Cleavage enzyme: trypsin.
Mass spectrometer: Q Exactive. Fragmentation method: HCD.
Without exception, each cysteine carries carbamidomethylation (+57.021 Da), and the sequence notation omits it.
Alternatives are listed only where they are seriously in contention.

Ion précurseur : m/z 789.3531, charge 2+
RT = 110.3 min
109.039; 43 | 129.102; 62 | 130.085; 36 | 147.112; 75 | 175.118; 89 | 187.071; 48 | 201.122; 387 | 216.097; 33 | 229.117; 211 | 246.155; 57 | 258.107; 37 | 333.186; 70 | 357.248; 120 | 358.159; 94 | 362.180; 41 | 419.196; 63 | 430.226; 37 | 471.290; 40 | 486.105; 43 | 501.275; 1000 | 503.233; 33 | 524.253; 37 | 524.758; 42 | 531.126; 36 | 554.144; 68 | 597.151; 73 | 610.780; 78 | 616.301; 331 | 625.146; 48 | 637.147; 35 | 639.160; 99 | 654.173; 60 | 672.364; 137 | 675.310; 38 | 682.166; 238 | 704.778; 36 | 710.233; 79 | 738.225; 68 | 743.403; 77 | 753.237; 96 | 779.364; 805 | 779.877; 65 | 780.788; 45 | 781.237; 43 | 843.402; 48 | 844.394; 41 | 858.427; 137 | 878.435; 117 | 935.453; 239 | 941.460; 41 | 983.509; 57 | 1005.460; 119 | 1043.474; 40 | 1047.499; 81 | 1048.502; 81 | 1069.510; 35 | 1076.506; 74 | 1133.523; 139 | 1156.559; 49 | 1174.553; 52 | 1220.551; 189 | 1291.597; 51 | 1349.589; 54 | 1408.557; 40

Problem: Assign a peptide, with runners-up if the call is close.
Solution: DIESGAM[+15.9949]DASNNPLK
How sure: probable, 90%

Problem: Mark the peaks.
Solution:
| m/z | ion |
|---|---|
| 129.102 | y1-H2O |
| 130.085 | y1-NH3 |
| 147.112 | y1 |
| 201.122 | a2 |
| 216.097 | internal SGA |
| 229.117 | b2 |
| 357.248 | y3 |
| 358.159 | b3 |
| 471.290 | y4 |
| 503.233 | y9²⁺ |
| 610.780 | y12²⁺ |
| 672.364 | y6 |
| 743.403 | y7 |
| 858.427 | y8 |
| 941.460 | y9-CH4SO |
| 1005.460 | y9 |
| 1076.506 | y10 |
| 1133.523 | y11 |
| 1156.559 | y12-CH4SO |
| 1220.551 | y12 |
| 1349.589 | y13 |

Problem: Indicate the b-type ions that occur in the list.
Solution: b2 and b3.

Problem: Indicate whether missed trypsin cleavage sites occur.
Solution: None present.

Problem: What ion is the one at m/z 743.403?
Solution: m/z 743.403 is due to y7, that is, the last 7 residues (ASNNPLK), charge 1+.